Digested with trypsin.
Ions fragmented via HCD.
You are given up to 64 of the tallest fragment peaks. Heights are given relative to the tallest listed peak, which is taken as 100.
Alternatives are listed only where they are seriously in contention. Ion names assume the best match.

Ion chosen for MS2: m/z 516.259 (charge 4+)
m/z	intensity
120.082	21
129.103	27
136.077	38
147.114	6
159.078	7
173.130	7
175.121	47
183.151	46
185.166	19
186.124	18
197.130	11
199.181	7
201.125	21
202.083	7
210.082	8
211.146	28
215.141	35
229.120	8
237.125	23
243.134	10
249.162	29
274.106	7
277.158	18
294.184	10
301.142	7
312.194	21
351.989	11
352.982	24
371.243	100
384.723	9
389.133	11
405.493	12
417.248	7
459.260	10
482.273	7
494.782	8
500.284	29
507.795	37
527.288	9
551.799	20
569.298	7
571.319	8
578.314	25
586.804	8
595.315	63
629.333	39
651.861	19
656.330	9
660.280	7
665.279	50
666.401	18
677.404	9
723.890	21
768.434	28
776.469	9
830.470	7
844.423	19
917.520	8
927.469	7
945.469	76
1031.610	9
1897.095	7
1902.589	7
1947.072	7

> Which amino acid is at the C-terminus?
Arginine (R)

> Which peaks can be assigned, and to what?
y1 +R = 175.121, y3 +PV = 371.243, y3++ = 186.124, y4 +E = 500.284, y5 +E = 629.333, y7 +SQ = 844.423, y8 +T = 945.469, y10++ +PI = 578.314, b2 +YI = 277.158, b6 = 665.279, y4-H2O = 482.273, y8-H2O = 927.469, y10-H2O++ = 569.298, a2 = 249.162, SA internal = 159.078, PI-CO internal = 183.151, PV internal = 197.130, ID-CO internal = 201.125, PI internal = 211.146, IT internal = 215.141, ID internal = 229.120, LE internal = 243.134, DSA internal = 274.106, PIT-H2O internal = 294.184, PIT internal = 312.194, DSAD internal = 389.133, PITSQ internal = 527.288, PITSQE internal = 656.330, imm(Y) = 136.077

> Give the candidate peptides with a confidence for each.
YIDSADLEPITSQEEPVR
Reliability: 0.99